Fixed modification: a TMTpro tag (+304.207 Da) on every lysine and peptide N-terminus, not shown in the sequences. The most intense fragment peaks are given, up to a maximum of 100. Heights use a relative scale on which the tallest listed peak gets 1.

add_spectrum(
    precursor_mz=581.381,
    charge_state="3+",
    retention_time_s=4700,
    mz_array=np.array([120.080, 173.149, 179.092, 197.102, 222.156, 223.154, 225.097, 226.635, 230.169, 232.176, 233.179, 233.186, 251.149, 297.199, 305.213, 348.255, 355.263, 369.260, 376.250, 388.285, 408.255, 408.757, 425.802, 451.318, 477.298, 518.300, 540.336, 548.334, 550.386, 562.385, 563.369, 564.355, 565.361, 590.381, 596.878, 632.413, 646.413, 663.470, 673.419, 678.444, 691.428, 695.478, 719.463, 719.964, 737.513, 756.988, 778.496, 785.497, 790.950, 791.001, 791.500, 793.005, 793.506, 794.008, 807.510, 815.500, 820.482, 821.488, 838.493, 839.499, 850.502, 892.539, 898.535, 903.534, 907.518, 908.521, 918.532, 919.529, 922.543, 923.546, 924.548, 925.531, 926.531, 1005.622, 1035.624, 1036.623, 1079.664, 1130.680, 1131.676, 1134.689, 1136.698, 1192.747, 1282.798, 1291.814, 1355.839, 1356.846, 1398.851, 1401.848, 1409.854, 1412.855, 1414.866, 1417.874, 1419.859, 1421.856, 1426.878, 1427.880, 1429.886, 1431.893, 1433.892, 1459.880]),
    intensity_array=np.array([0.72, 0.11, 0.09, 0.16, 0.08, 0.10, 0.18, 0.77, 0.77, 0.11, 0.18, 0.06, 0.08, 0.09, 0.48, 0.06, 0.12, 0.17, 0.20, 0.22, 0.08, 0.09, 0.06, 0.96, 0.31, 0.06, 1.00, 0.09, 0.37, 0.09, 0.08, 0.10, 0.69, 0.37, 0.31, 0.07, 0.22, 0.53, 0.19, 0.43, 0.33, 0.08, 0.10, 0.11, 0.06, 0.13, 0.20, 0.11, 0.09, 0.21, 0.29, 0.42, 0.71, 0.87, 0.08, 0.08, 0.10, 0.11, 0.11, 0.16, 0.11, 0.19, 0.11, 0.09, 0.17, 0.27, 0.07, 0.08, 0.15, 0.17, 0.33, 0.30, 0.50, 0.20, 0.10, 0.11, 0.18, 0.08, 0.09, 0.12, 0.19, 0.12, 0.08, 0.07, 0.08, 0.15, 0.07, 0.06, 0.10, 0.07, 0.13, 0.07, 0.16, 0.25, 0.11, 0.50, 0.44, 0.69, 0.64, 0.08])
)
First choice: KLNDLVK, probability 0.99
Bond coverage: 6 of 6
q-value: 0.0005
Organism: Mus musculus
Measured neutral mass: 1741.121 Da
Residues the ladder does not order: none
Peak assignments: 451.318 (y1); 550.386 (y2); 663.470 (y3); 778.496 (y4); 892.539 (y5); 1005.622 (y6); 737.513 (b1); 369.260 (b1++); 425.802 (b2++); 1079.664 (b4); 540.336 (b4++); 1192.747 (b5); 596.878 (b5++); 1291.814 (b6); 646.413 (b6++); 305.213 (intact tag)
Probable second peptide in the scan: ATLTFSHLNK [z=3] - 477.298 (b2); 565.361 (y2); 590.381 (b3); 678.444 (y3); 691.428 (b4); 815.500 (y4); 838.493 (b5); 925.531 (b6)

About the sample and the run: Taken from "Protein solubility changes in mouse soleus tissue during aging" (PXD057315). The sample was obtained from Mus musculus. The sample: run type: fraction series; material: soleus muscle; fraction: 30. Peptides were generated by digestion with trypsin. Fragmentation by HCD; spectra measured on Orbitrap Exploris 480.